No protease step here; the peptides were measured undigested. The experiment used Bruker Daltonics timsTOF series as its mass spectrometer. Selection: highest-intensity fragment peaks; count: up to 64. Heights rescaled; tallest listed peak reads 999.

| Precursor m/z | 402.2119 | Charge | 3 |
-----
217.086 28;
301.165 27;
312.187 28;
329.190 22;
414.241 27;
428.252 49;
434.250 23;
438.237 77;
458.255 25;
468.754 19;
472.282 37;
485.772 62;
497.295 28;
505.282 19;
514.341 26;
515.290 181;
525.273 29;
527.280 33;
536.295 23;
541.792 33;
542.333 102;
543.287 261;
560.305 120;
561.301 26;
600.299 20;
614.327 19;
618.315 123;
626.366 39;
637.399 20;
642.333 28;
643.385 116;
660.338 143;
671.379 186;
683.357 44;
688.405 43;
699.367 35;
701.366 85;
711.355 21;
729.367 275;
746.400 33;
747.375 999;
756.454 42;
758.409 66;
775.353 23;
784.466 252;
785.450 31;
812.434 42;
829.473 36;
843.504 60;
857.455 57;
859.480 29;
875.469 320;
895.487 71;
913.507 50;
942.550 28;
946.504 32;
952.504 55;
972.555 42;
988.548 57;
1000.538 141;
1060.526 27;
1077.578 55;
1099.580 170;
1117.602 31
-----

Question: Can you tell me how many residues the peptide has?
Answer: Residues: 10.

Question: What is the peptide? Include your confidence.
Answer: {"SELKSGRLEW": "99%"}

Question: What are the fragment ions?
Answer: 301.165 -> internal SGR; 414.241 -> internal SGRL; 438.237 -> y7^2+; 458.255 -> b4; 485.772 -> y8-18^2+; 527.280 -> b5-18; 642.333 -> y5-18; 660.338 -> y5; 729.367 -> y6-18; 747.375 -> y6; 758.409 -> b7; 857.455 -> y7-18; 875.469 -> y7; 988.548 -> y8; 1000.538 -> b9; 1099.580 -> y9-18; 1117.602 -> y9

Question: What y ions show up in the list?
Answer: y5, y6, y7, y8 and y9.